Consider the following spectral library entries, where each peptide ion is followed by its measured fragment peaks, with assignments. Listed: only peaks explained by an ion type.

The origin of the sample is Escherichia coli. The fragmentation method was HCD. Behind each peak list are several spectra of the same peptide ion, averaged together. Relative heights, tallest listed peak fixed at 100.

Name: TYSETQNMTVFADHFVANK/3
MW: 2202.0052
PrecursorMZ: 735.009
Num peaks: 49
101.071 11 imm(Q)
102.055 6 imm(E)
104.053 4 imm(M)
110.071 9 imm(H)
120.081 16 imm(F)
129.102 12 y1-H2O
130.086 6 y1-NH3
136.076 27 imm(Y)
143.118 3 int VA-CO
147.113 11 y1
171.113 3 int VA
173.128 3 int TV-CO
183.113 2 int TV-H2O
189.087 9 int SE-CO
199.072 2 int SE-H2O
201.124 24 int TV
212.104 3 int TQ-H2O
213.087 5 int ET-H2O
217.082 17 int SE
219.113 4 int FA
223.108 2 int YS-CO
230.113 10 int TQ
231.097 2 int ET
233.094 3 int MT
237.124 100 a2
243.109 4 int QN
244.130 3 y2-NH3
246.091 3 int NM
251.103 3 int YS
261.156 7 y2
265.119 13 b2
285.135 3 int HF
300.120 5 int SET-H2O
318.129 4 int SET
324.130 4 int ADH
332.193 7 y3
334.140 7 b3-H2O
344.157 6 int TQN
352.151 3 b3
400.162 4 int DHF
431.263 5 y4
578.330 5 y5
715.391 7 y6
830.416 3 y7
901.454 5 y8
1048.521 10 y9
1147.596 4 y10
1248.644 5 y11
1493.737 3 y13
Est. probability: 99%

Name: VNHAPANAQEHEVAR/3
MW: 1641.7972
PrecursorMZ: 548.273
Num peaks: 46
158.092 26 y1-NH3
175.119 100 y1
181.108 66 int HA-CO
186.124 10 a2
197.092 13 b2-NH3
209.103 98 int HA
214.118 10 b2
229.130 13 y2-NH3
246.156 27 y2
252.109 42 int NH
283.140 50 int PAN
306.164 40 y5^2
323.146 20 int NHA
333.167 31 b3-H2O
334.150 97 b3-NH3
345.224 50 y3
351.177 89 b3
366.178 9 int HEV
377.194 19 int HAPA
378.140 13 int EHE-H2O
394.220 10 a4
396.151 13 int EHE
405.188 22 b4-NH3
422.214 27 b4
425.712 9 y7-H2O^2
426.204 16 y7-NH3^2
470.236 14 y8^2
474.267 67 y4
477.236 17 y13^3
482.235 8 int PANAQ
518.744 9 y9-NH3^2
527.257 24 y9^2
542.596 8 p-NH3^3
562.776 22 y10^2
602.789 25 y11-NH3^2
646.820 27 y12^2
722.357 14 y6-H2O
726.332 15 b14-NH3^2
740.368 67 y6
851.399 18 y7-NH3
868.426 45 y7
939.463 38 y8
1036.479 9 y9-NH3
1053.507 33 y9
1124.543 28 y10
1221.596 24 y11
Est. probability: 99%

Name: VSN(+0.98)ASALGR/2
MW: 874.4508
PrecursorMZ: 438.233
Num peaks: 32
112.087 13 imm(R-NH3)
143.118 8 int LG-CO
157.109 5 y1-H2O
157.134 8 int AL-CO
158.092 19 y1-NH3
159.113 44 a2
169.098 8 b2-H2O
171.113 5 int LG
175.072 11 int SN(+0.98)-CO
175.119 76 y1
185.129 5 int AL
187.072 7 int N(+0.98)A
187.108 26 b2
203.067 23 int SN(+0.98)
212.103 7 int ASA-H2O
215.115 11 y2-NH3
230.114 5 int ASA
232.141 13 y2
284.124 10 b3-H2O
328.198 12 y3-NH3
345.142 6 int N(+0.98)ASA
345.224 14 y3
399.235 4 y4-NH3
416.262 21 y4
485.286 13 y5-H2O
503.294 66 y5
556.321 6 y6-H2O
574.331 85 y6
671.347 6 y7-H2O
689.358 74 y7
758.379 14 y8-H2O
776.389 100 y8
Est. probability: 99%

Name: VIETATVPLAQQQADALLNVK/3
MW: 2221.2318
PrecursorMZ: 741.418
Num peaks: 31
183.149 45 int PL-CO
185.165 100 a2
201.123 18 int TV
211.144 42 int PL
213.160 56 b2
228.134 16 int LN
243.134 14 int IE
246.181 23 y2
257.125 19 int QQ
282.181 37 int PLA
342.203 15 b3
343.198 25 y3-NH3
360.224 48 y3
410.239 31 int PLAQ
473.308 44 y4
538.299 24 int PLAQQ
541.302 15 y10-H2O^2
586.391 22 y5
597.323 38 b6-H2O
605.330 15 y11-H2O^2
657.429 31 y6
666.355 19 int PLAQQQ
696.391 33 b7-H2O
754.924 45 y14^2
772.456 42 y7
843.492 64 y8
954.523 21 y9-NH3
971.549 33 y9
1082.583 25 y10-NH3
1099.609 22 y10
1508.841 23 y14
Est. probability: 99%

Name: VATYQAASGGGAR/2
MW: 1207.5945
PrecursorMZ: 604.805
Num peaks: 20
101.071 14 imm(Q)
112.087 10 imm(R-NH3)
136.076 36 imm(Y)
143.118 30 a2
158.093 29 y1-NH3
171.113 39 b2
175.119 100 y1
216.098 17 int ASG
244.165 12 a3
254.150 24 b3-H2O
272.161 16 b3
273.119 25 int ASGG
417.224 16 y5
504.253 37 y6
575.290 35 y7
646.327 76 y8
757.356 22 y9-NH3
774.386 46 y9
937.446 23 y10
1038.492 13 y11
Est. probability: 99%